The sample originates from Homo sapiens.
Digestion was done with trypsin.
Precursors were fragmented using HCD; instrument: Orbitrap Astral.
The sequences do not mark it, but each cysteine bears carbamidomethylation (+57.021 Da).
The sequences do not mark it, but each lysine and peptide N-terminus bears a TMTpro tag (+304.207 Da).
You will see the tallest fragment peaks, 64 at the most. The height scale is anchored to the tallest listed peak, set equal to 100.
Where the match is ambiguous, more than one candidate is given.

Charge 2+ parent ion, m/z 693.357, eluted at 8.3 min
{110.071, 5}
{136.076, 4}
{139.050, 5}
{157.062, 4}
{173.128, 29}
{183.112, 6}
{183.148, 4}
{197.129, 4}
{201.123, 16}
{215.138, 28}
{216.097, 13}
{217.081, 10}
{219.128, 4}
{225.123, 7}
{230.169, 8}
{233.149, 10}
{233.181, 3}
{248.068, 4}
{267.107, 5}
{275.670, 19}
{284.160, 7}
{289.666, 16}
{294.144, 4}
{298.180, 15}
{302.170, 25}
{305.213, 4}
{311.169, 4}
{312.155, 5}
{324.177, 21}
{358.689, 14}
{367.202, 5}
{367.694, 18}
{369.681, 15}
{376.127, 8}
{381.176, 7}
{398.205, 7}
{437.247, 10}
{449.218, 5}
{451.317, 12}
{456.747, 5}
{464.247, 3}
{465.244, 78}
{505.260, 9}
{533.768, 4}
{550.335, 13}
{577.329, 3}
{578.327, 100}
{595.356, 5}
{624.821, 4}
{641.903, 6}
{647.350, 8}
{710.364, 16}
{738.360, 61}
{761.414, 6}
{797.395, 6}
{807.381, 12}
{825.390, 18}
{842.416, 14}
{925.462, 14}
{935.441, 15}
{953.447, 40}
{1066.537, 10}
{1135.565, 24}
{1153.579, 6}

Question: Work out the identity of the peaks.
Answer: y2 +LT at 233.149; b1 +C at 465.244; b2 +I at 578.327; b3 +C at 738.360; b4 +S at 825.390; b5 +Q at 953.447; b6 +L at 1066.537; y2-H2O at 215.138; y3-H2O at 302.170; b4-H2O at 807.381; b5-H2O at 935.441; b7-H2O at 1135.565; a1 at 437.247; a2 at 550.335; a3 at 710.364; a4 at 797.395; internal LS-CO at 173.128; internal LS-H2O at 183.112; internal LS at 201.123; internal SQ at 216.097; internal CS at 248.068; internal CSQ at 376.127; intact tag at 305.213

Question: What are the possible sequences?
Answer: CICSQLSLT
Certainty: 0.99

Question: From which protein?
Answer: Secernin-1 (SCRN1, Q12765), residues 186 to 194.

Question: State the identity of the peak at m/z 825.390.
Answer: At m/z 825.390 the ion is b4, which denotes the first 4 residues (CICS), charge 1+.

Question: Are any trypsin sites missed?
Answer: No missed sites.